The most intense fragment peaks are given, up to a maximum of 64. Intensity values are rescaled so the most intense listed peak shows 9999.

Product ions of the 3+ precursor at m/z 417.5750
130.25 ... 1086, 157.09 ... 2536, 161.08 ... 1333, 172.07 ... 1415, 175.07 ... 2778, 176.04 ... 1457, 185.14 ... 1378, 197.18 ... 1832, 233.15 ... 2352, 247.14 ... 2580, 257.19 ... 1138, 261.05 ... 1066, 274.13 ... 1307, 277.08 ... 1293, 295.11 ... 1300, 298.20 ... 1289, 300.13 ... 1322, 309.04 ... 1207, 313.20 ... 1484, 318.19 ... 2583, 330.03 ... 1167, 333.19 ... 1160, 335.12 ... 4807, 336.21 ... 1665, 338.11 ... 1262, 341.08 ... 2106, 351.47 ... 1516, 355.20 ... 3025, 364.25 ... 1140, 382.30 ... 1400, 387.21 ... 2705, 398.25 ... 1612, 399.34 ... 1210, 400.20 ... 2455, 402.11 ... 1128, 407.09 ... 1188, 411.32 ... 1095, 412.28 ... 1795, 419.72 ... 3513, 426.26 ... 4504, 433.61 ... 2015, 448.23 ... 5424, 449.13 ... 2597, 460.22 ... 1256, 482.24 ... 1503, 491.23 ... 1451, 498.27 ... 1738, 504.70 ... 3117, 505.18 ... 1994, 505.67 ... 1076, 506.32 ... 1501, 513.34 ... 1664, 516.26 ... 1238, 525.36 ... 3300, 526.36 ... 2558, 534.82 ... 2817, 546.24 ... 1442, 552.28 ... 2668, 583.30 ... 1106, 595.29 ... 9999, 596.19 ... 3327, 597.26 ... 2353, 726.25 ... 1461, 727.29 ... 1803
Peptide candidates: {"KALLVMFIC[Carbamidomethyl]R": 0.99}
Chemical formula: C57H99N15O12S2
Share of listed intensity explained: 30%
Cleavages seen: 7 of 9
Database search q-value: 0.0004
Neutral mass: 1249.703 Da
Order not fixed by the main ion series: K1-L3
Ion assignments:
595.29	y4+
448.23	y3+
335.12	y2+
426.26	b4+
596.19	y4+ isotope
525.36	b5+
175.07	y1+
157.09	y1-H2O+ or b3++
313.20	b3+
726.25	y5+

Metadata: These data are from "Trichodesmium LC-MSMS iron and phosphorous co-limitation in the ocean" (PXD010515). The sample originates from Trichodesmium erythraeum IMS101. The sample was digested using trypsin. Measured on Orbitrap Fusion. Expect fragment mass errors of up to 0.5 m/z.